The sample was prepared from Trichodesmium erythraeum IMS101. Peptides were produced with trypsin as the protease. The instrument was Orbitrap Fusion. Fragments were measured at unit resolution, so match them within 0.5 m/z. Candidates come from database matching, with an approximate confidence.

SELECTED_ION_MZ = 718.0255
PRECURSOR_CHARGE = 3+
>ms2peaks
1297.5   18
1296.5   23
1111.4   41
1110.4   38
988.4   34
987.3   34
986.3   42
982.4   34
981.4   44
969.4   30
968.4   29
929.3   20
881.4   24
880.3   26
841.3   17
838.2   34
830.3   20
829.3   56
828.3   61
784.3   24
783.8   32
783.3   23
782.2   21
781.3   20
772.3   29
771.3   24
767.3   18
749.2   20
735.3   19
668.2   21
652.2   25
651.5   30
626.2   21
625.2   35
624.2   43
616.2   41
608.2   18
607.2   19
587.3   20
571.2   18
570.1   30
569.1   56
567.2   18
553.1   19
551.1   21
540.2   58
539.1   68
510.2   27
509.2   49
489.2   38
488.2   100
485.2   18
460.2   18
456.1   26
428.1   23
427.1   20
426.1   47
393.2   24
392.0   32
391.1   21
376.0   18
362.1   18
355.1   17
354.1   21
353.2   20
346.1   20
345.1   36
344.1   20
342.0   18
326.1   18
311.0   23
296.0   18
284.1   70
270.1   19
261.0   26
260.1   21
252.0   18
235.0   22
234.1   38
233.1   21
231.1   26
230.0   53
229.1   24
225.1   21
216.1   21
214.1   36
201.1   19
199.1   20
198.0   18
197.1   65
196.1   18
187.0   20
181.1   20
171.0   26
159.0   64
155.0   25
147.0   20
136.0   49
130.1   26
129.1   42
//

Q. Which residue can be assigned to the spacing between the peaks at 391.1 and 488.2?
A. Here the gap is 97.1, a match for proline (P) with its residue mass of 97.1.

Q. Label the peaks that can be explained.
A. [(147.0, "y1 +K"), (260.1, "y2 +L"), (391.1, "y3 +M"), (196.1, "y3 2+"), (488.2, "y4 +P"), (616.2, "y5 +K"), (880.3, "y7 +YT"), (981.4, "y8 +T"), (1110.4, "y9 +E"), (1296.5, "y10 +W"), (783.8, "y13 2+ +PTA"), (841.3, "y14 2+ +D"), (587.3, "b5"), (129.1, "y1-H2O"), (353.2, "b3-H2O"), (354.1, "b3-NH3"), (569.1, "b5-H2O"), (767.3, "b7-H2O"), (838.2, "b8-H2O"), (214.1, "a2"), (136.0, "Y immonium"), (159.0, "W immonium"), (489.2, "y4 isotope"), (982.4, "y8 isotope"), (1297.5, "y10 isotope")]

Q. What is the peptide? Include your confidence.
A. QLETDPTAWETYTKPMLK (prob. 99%)

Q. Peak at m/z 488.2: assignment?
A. Assignment for m/z 488.2: y4, i.e. the last 4 residues (PMLK), charge 1+.